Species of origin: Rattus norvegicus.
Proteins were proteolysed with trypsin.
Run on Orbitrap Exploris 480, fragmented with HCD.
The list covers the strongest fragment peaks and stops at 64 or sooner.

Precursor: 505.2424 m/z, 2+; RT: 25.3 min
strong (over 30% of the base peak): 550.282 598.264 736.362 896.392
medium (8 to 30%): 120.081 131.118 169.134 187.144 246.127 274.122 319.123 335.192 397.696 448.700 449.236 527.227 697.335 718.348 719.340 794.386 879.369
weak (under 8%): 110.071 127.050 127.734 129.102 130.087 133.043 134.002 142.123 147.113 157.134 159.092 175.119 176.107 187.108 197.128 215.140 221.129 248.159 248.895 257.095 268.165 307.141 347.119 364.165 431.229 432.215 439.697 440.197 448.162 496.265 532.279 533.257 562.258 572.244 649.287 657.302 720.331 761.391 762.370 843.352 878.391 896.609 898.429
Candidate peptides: {"IC[Carbamidomethyl]WTNSTK": "99%"}
Modifications: carbamidomethylation on C2
Calculated monoisotopic mass: 1008.4699 Da
Explained intensity: 56%
Cleavages seen: 7 of 7
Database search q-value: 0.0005
From protein: Amine oxidase [flavin-containing] B (Maob, P19643)
Position in protein: 155-162
Protein's organism: Rattus norvegicus
Measured neutral mass: 1008.470 Da
Assignments: 129.102 = y1-H2O, 130.087 = y1-NH3, 133.043 = immonium C(cam), 147.113 = y1, 159.092 = immonium W, 246.127 = a2, 248.159 = y2, 274.122 = b2, 319.123 = internal C[Carbamidomethyl]W-CO, 335.192 = y3, 347.119 = internal C[Carbamidomethyl]W, 431.229 = y4-H2O, 439.697 = y7-H2O^2+, 448.162 = internal C[Carbamidomethyl]WT, 448.700 = y7^2+, 449.236 = y4, 533.257 = y5-NH3, 550.282 = y5, 718.348 = y6-H2O, 719.340 = y6-NH3, 736.362 = y6, 878.391 = y7-H2O, 879.369 = y7-NH3, 896.392 = y7
Probable second peptide in the scan: LTPVAYGC[Carbamidomethyl]K (2+, m/z 504.76): 215.140 = b2, 307.141 = y2, 364.165 = y3, 527.227 = y4, 598.264 = y5, 697.335 = y6, 794.386 = y7